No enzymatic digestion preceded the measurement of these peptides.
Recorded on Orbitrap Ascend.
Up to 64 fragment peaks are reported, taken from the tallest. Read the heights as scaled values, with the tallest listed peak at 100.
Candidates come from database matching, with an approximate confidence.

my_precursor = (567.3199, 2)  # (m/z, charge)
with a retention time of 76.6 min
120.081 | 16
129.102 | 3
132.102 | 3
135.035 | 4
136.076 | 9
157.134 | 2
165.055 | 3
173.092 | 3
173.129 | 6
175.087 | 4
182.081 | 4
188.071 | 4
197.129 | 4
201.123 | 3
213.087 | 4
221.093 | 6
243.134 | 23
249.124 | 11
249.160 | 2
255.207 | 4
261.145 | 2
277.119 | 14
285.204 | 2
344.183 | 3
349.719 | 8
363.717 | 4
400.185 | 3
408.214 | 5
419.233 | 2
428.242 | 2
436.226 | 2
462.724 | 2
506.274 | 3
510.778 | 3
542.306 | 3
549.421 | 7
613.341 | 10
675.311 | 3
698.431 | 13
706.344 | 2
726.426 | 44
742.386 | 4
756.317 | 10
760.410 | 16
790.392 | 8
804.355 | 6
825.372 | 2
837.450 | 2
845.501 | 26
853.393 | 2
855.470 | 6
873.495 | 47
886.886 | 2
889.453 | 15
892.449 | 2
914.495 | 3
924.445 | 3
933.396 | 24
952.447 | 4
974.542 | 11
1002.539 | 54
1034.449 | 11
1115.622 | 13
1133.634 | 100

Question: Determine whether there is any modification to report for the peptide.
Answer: No modification to report.

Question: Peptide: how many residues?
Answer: Peptide length = 9 residues.

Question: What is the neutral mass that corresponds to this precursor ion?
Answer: It comes to 1132.625 Da, via (m/z − 1.00728) × 2.

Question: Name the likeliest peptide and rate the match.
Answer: KRQEAIFEL [99%]

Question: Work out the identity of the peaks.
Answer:
ion	m/z
imm. F	120.081
y1	132.102
y2-H2O	243.134
y2	261.145
b2	285.204
b6²⁺	363.717
y3	408.214
b7-H2O²⁺	428.242
b4	542.306
b5	613.341
a6	698.431
b6	726.426
a7	845.501
b7	873.495
a8	974.542
b8	1002.539
p	1133.634

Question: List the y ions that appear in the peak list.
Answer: y1, y2 and y3.

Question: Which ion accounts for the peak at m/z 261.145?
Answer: The peak at m/z 261.145 belongs to y2, i.e. the last 2 residues (EL), charge 1+.

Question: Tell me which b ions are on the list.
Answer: b2, b4, b5, b6, b7 and b8.